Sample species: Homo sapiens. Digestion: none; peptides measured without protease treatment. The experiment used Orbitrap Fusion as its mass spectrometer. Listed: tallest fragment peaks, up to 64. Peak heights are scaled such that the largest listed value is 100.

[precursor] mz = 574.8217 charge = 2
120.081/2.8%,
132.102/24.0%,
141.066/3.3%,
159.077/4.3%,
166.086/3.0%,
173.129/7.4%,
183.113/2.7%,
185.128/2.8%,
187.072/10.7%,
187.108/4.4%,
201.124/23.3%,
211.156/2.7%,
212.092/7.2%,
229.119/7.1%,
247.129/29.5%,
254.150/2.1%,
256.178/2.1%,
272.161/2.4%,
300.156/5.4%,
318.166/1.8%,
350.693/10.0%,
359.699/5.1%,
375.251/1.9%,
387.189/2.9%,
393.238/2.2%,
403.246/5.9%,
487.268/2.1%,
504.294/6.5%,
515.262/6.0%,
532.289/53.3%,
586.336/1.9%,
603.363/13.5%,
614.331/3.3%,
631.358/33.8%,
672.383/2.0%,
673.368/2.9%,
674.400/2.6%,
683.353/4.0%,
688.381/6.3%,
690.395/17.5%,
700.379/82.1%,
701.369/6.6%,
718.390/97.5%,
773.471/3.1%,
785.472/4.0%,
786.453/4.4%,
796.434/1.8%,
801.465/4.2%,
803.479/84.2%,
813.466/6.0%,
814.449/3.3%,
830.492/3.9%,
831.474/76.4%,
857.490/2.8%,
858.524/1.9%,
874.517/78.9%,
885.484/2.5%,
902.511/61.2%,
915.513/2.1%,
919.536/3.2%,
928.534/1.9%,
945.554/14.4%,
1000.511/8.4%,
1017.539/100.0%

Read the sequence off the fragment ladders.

A precursor at m/z 574.8217 with charge 2+ means a neutral mass of 1147.629 Da.

y ions, from the C-terminus, starting at water plus a proton (19.018):
y1 132.102: +113.084 = L/I
y2 247.129: +115.027 = D
y3 318.166: +71.037 = A
Remainder from the last y ion to MH+: 830.47 = an unresolved gap

b ladder from the N-terminus, baseline proton = 1.007:
b2 256.178: +255.171 = possibly R + V
b3 403.246: +147.068 = F
b4 532.289: +129.043 = E
b5 631.358: +99.069 = V
b6 718.390: +87.032 = S
b7 831.474: +113.084 = L/I
b8 902.511: +71.037 = A
b9 1017.539: +115.028 = D
Delta (MH+ - H2O - last b): 113.09 = L/I

Result: [gap 255.171]FEVSLADL, incomplete where a mass is shown. L = Leu or Ile.

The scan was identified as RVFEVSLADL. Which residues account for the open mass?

255.171 Da is RV, whose residues add up to 255.170.
Total: 1147.624 Da calculated, 1147.629 Da from the precursor.

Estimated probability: 99%
Ions assigned:
132.10 → y(1)
247.13 → y(2)
318.17 → y(3)
256.18 → b(2)
403.25 → b(3)
532.29 → b(4)
631.36 → b(5)
718.39 → b(6)
359.70 → b(6) 2+
831.47 → b(7)
902.51 → b(8)
1017.54 → b(9)
229.12 → y(2)-H2O
300.16 → y(3)-H2O
515.26 → b(4)-NH3
614.33 → b(5)-NH3
700.38 → b(6)-H2O
701.37 → b(6)-NH3
350.69 → b(6)-H2O 2+
813.47 → b(7)-H2O
814.45 → b(7)-NH3
885.48 → b(8)-NH3
1000.51 → b(9)-NH3
375.25 → a(3)
504.29 → a(4)
603.36 → a(5)
690.40 → a(6)
803.48 → a(7)
874.52 → a(8)
159.08 → internal AD-CO
173.13 → internal SL-CO
183.11 → internal SL-H2O
185.13 → internal LA
187.07 → internal AD
187.11 → internal VS
201.12 → internal SL
254.15 → internal SLA-H2O
272.16 → internal SLA
387.19 → internal SLAD
120.08 → Imm-F